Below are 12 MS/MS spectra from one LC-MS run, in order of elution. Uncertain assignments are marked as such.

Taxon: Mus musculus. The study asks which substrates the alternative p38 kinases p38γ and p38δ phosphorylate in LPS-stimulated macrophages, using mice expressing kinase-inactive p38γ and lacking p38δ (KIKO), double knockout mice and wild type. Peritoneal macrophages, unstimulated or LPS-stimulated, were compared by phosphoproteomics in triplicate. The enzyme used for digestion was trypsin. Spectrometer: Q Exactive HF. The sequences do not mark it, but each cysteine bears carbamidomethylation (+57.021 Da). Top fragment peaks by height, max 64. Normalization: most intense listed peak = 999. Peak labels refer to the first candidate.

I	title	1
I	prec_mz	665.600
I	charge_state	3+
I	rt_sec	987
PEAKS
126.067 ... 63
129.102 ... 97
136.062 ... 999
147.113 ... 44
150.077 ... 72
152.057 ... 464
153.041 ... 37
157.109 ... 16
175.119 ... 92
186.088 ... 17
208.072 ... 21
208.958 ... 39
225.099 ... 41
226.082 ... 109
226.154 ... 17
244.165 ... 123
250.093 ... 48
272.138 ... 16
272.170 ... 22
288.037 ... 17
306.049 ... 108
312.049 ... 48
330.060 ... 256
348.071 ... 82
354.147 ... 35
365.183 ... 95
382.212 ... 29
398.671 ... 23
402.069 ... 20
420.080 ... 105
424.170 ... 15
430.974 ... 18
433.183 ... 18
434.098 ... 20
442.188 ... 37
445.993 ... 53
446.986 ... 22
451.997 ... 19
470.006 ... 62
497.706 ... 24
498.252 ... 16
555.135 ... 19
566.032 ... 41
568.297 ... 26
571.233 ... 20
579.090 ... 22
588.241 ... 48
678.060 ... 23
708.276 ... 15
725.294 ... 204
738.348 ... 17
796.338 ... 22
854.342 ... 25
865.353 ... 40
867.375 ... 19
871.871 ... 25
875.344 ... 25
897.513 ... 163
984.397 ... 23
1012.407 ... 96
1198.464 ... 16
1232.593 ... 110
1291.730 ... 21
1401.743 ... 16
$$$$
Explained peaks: 725.294 b7+, 244.165 y2+, 129.102 y1-H2O+, 1012.407 b10+, 147.113 y1+, 225.099 b2+, 865.353 b9-H2O+, 442.188 b9++, 354.147 b7-H2O++, 854.342 y8+, 497.706 b10-H2O++, 398.671 b8++, 796.338 b8+, 571.233 b11++, 433.183 b9-H2O++, 226.154 y2-H2O+, 1198.464 b12+, 708.276 b7-NH3+
Top hit: HSGRGDDASEEGQNGSS[+79.9663]PK
How sure: very likely
Also possible: HSGRGDDASEEGQNGS[+79.9663]SPK, long shot
Share of listed intensity explained: 20%

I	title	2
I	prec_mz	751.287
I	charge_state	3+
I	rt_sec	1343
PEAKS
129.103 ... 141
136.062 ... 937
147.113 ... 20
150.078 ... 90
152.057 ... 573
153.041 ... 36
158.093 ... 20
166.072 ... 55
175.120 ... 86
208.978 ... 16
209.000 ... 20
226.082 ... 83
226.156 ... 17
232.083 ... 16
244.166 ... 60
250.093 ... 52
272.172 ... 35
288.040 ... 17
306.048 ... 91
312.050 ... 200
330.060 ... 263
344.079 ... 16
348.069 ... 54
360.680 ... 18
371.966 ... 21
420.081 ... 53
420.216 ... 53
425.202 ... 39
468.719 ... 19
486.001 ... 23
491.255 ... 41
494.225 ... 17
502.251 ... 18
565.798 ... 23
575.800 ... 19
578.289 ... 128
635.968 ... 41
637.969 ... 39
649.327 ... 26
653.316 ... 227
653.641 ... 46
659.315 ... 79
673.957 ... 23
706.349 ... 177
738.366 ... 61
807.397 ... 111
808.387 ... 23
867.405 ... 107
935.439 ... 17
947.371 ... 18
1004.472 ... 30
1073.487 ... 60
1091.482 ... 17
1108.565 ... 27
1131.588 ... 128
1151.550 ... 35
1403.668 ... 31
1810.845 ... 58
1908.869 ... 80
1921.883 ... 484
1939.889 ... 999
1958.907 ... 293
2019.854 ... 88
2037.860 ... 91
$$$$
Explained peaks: 706.349 y8+, 578.289 y6+, 807.397 y9+, 175.120 y1+, 420.216 y4+, 491.255 y5+, 1004.472 y11-H3PO4+, 649.327 y7+, 158.093 y1-NH3+, 935.439 y10+
Top hit: ERS[+79.9663]RTGSES[+79.9663]S[+79.9663]QTGASATSGR
How sure: long shot
Also possible: ERS[+79.9663]RTGS[+79.9663]ESS[+79.9663]QTGASATSGR, long shot; ERSRTGS[+79.9663]ES[+79.9663]S[+79.9663]QTGASATSGR, long shot; ERSRT[+79.9663]GSES[+79.9663]S[+79.9663]QTGASATSGR, long shot

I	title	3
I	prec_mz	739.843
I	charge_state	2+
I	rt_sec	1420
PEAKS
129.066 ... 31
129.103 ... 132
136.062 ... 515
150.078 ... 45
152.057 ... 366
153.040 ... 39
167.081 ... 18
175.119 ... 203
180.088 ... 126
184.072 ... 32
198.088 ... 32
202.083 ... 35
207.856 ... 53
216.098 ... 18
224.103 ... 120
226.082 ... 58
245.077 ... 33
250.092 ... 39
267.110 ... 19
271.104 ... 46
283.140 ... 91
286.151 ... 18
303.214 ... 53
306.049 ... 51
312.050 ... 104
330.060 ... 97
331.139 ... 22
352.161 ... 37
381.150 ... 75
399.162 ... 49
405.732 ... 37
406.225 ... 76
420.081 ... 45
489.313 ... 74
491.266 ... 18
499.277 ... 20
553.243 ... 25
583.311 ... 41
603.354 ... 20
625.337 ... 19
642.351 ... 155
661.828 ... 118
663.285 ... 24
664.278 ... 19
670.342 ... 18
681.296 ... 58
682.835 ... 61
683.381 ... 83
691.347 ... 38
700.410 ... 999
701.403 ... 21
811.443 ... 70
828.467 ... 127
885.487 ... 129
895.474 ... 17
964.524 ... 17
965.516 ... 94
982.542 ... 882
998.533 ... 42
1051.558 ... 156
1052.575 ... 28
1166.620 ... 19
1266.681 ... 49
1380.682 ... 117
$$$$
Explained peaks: 700.410 y6+, 982.542 y9+, 175.119 y1+, 1051.558 y10-H3PO4+, 885.487 y8+, 828.467 y7+, 965.516 y9-NH3+, 283.140 internal-PGQ, 683.381 y6-NH3+, 406.225 y7-NH3++, 489.313 y4+, 811.443 y7-NH3+, 681.296 b8-H3PO4+, 303.214 y2+, 399.162 b5-H3PO4+, 583.311 y11-H3PO4++, 405.732 y7-H2O++, 202.083 internal-SN, 184.072 internal-SN-H2O, 198.088 b3-H2O+, 129.066 b2+, 603.354 y5+, 216.098 b3+, 964.524 y9-H2O+
Top hit: GASNS[+79.9663]PGQPNSVKR
How sure: near certain
Also possible: none close
Share of listed intensity explained: 54%
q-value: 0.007

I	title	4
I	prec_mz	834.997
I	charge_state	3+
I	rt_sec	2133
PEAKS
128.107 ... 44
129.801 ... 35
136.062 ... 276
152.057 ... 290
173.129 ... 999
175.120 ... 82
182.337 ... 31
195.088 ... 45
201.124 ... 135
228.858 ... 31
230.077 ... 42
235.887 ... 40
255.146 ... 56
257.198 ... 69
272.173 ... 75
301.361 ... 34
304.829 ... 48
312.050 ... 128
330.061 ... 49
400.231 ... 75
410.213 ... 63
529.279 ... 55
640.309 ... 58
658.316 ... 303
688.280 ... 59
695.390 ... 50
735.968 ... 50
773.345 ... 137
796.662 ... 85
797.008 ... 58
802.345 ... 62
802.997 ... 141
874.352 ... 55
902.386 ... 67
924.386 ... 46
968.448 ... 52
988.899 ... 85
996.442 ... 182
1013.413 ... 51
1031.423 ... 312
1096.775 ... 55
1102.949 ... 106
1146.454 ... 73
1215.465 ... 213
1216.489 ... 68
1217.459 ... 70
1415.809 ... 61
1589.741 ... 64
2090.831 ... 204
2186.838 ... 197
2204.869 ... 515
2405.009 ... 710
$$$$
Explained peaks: 173.129 a2+, 2204.869 y19-H3PO4+, 1031.423 y8+, 658.316 y5+, 1215.465 y10-H3PO4+, 2090.831 y18-H3PO4+, 996.442 b9+, 773.345 y6+, 201.124 b2+, 1102.949 y19-H3PO4++, 175.120 y1+, 400.231 y3+, 272.173 y2+, 1146.454 y9+, 902.386 y7+, 802.345 p-H3PO4+++, 640.309 y5-H2O+, 255.146 y2-NH3+, 529.279 y4+, 874.352 b16-H3PO4++, 1013.413 y8-H2O+, 195.088 internal-GH, 230.077 internal-ND
Top hit: SINDESRGHGHS[+79.9663]DEEDEEQPR
How sure: very likely
Also possible: none close
Share of listed intensity explained: 57%
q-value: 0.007

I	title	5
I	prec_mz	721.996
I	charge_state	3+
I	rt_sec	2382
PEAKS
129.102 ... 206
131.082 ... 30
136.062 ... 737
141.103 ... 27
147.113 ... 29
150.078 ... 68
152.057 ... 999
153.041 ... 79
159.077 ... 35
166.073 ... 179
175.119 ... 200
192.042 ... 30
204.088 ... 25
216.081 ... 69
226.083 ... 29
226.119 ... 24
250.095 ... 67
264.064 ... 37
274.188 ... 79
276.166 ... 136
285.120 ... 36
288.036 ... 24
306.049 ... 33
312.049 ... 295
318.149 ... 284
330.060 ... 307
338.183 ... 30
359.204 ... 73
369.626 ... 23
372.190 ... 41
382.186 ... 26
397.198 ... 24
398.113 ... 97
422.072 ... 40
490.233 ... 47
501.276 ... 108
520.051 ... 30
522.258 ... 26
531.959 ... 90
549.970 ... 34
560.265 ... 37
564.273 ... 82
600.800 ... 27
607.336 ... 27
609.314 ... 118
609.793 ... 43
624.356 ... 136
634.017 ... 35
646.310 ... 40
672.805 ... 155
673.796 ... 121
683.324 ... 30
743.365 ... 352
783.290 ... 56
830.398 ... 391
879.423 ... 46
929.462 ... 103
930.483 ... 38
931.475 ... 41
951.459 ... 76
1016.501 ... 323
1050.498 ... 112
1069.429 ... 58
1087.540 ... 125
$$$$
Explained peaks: 830.398 y8+, 743.365 y7+, 1016.501 y10+, 175.119 y1+, 1087.540 y11+, 1050.498 b12-H3PO4+, 929.462 y9+, 359.204 y3+, 490.233 b11-H3PO4++, 372.190 y7++, 646.310 y6+, 285.120 b4-H3PO4+, 159.077 b2+, 131.082 a2+
Top hit: ASGS[+79.9663]PGKSSTHASVSPASEPSR
How sure: likely
Also possible: ASGSPGKSS[+79.9663]THASVSPASEPSR, long shot; ASGSPGKS[+79.9663]STHASVSPASEPSR, long shot

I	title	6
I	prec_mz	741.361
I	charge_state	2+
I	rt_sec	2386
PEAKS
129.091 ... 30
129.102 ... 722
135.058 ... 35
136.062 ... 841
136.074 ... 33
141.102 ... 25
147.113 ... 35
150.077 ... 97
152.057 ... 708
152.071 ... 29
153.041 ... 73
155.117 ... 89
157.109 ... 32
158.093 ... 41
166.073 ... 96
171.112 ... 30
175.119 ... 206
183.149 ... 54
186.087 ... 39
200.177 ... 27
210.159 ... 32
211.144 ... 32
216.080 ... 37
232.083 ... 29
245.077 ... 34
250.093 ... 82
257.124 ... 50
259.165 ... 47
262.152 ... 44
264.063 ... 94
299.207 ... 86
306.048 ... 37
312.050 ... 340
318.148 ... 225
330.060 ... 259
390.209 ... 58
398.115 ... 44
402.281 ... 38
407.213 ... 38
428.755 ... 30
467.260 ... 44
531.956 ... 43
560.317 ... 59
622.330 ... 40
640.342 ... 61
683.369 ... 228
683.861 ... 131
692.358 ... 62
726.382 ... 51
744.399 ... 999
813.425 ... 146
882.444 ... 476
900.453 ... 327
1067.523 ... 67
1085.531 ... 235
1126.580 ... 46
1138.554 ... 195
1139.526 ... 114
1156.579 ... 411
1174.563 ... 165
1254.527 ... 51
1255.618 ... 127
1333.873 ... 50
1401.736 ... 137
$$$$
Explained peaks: 744.399 y7+, 1156.579 y12-H3PO4+, 900.453 y9-H3PO4+, 1085.531 y11-H3PO4+, 175.119 y1+, 813.425 y8-H3PO4+, 299.207 b3+, 640.342 b7-H3PO4+, 560.317 y5+, 390.209 y3+, 726.382 y7-H2O+, 257.124 internal-AGQ, 262.152 y2+, 467.260 b5-NH3+, 158.093 y1-NH3+, 407.213 y8-H3PO4++, 210.159 b2-H2O+, 211.144 b2-NH3+, 157.109 y1-H2O+, 200.177 a2+
Top hit: KVAGQSS[+79.9663]PSGIQSR
How sure: near certain
Also possible: none close
Share of listed intensity explained: 33%

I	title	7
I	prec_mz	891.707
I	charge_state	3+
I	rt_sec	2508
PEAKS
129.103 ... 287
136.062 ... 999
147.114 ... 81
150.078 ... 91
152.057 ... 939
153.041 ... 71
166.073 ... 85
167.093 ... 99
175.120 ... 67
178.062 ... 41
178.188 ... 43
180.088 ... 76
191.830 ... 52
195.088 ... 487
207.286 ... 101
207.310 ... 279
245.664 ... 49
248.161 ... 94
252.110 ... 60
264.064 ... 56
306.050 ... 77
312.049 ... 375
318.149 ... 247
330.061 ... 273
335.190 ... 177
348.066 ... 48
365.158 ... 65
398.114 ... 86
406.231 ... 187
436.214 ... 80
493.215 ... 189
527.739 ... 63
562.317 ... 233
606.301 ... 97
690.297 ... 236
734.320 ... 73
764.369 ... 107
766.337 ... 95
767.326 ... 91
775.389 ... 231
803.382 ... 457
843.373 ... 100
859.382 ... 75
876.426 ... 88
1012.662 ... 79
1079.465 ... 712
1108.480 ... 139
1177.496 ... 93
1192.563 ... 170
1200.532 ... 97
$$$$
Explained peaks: 195.088 b2+, 803.382 b8+, 129.103 y1-H2O+, 690.297 b7+, 562.317 y6+, 775.389 a8+, 406.231 y4+, 335.190 y3+, 167.093 a2+, 248.161 y2+, 147.114 y1+, 734.320 b15-H2O++, 527.739 b10++
Top hit: HGPSSSHIHNTGADSPSCS[+79.9663]N[+0.9840]GVASTK
How sure: likely
Also possible: HGPSSSHIHNTGADS[+79.9663]PSCSNGVASTK selected as M+1, long shot; HGPSSSHIHN[+0.9840]TGADSPSCS[+79.9663]NGVASTK, long shot

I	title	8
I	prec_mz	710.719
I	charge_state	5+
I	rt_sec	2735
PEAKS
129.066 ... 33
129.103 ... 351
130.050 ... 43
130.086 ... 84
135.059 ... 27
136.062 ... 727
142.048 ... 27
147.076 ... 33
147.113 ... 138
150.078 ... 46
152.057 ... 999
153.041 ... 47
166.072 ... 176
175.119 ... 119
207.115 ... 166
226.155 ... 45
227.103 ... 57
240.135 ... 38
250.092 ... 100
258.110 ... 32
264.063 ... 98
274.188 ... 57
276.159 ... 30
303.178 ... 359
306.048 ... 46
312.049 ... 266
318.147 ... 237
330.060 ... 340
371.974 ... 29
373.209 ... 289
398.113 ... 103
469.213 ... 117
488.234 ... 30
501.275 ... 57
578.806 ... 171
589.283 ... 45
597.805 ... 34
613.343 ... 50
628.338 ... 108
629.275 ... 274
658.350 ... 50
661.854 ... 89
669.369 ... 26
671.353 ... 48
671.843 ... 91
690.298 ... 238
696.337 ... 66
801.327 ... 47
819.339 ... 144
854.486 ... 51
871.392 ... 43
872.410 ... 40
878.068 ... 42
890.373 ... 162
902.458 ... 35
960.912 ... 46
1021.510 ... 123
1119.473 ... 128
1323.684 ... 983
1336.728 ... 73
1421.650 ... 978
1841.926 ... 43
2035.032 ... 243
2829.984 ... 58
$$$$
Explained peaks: 1421.650 b26-NH3++, 129.103 y1-H2O+, 373.209 y3+, 690.298 y6+, 890.373 y8+, 819.339 y7+, 147.113 y1+, 130.086 y1-NH3+, 1336.728 b12+, 801.327 y7-H2O+, 226.155 b2+, 258.110 internal-GEA, 276.159 y2+, 488.234 y4+
Top hit: KPQKPVKEEQSGPVDEKGNDS[+79.9663]DGEAESDDPEK selected as M+1
How sure: likely
Also possible: KPQKPVKEEQS[+79.9663]GPVDEKGNDSDGEAESDDPEK selected as M+1, long shot

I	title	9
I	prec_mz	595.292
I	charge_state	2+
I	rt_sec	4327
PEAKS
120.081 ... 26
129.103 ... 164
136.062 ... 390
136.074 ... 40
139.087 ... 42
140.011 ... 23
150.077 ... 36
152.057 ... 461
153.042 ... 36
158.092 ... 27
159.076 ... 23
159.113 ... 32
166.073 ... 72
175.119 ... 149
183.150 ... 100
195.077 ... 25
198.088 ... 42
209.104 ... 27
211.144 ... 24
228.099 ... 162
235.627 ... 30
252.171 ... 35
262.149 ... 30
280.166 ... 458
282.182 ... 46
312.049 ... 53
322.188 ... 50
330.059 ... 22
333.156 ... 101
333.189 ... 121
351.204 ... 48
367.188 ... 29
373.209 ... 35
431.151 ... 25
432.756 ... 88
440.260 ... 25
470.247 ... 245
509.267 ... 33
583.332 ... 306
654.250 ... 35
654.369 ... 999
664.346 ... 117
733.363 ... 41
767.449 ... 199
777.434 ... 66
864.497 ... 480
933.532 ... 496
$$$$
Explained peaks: 654.369 y6+, 933.532 y9-H3PO4+, 864.497 y8+, 583.332 y5+, 470.247 y4+, 767.449 y7+, 228.099 b3-H3PO4+, 175.119 y1+, 333.189 y3+, 183.150 internal-PL-CO, 432.756 y8++, 322.188 internal-AIH, 282.182 internal-PLA, 509.267 b6-H3PO4+, 262.149 y2+, 158.092 y1-NH3+, 209.104 internal-HA, 211.144 internal-PL, 159.076 b2+
Top hit: SAS[+79.9663]PLAIHASR
How sure: near certain
Also possible: none close
Share of listed intensity explained: 59%
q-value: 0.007

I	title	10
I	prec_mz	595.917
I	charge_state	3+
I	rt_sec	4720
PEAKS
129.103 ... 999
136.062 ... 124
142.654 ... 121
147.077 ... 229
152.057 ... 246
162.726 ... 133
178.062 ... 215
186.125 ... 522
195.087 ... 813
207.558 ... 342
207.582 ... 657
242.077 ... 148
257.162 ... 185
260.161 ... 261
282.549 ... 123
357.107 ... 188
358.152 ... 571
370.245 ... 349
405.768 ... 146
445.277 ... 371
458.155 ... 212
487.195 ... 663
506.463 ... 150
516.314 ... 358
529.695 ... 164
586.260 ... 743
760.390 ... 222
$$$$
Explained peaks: 195.087 b2+, 586.260 b5+, 487.195 b4+, 358.152 b3+, 186.125 internal-GK, 445.277 y4+, 516.314 y5+, 370.245 y3-H2O+, 260.161 y2+, 147.077 y1+, 760.390 y7+, 257.162 internal-AGK
Top hit: GHYEVTGS[+79.9663]DDEAGKLQ
How sure: toss-up
Also possible: GHYEVT[+79.9663]GSDDEAGKLQ, long shot

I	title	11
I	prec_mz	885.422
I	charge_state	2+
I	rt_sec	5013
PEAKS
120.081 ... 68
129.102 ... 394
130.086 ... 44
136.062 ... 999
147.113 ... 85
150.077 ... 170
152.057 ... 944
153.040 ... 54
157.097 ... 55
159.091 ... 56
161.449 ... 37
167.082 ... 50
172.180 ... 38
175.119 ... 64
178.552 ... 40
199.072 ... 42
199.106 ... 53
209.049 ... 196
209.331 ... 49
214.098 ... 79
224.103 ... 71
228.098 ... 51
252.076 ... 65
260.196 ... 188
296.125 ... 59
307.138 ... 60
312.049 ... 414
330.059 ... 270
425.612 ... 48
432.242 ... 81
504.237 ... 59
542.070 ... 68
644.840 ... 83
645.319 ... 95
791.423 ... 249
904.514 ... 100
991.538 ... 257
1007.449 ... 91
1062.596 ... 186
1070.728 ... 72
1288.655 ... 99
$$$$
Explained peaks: 129.102 a2+, 991.538 y10+, 791.423 y8+, 260.196 y2+, 904.514 y9+, 1288.655 y13+, 147.113 y1+, 644.840 y13++, 432.242 y4+, 157.097 b2+, 130.086 y1-NH3+
Top hit: GVTGS[+79.9663]PEASISGSKGDLK
How sure: likely
Also possible: GVT[+79.9663]GSPEASISGSKGDLK, long shot

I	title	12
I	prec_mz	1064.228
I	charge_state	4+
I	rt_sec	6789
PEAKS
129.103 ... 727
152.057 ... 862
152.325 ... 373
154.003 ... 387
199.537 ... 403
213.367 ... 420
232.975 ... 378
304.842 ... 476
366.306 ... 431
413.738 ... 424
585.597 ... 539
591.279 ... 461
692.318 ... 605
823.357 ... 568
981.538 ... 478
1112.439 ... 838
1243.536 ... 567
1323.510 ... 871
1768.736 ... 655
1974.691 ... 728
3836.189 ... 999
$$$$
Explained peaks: 1323.510 y11+, 692.318 y6+, 823.357 y7+, 591.279 y5+
Top hit: KPSELNGEASKSQEMVHLVNKEPSET[+79.9663]PDQCMTADETR selected as M+1
How sure: long shot
Also possible: KPS[+79.9663]ELNGEASKSQEMVHLVNKEPSETPDQCMTADETR selected as M+1, long shot; KPSELNGEAS[+79.9663]KSQEMVHLVNKEPSETPDQCMTADETR selected as M+1, long shot; KPSELNGEASKS[+79.9663]QEMVHLVNKEPSETPDQCMTADETR selected as M+1, long shot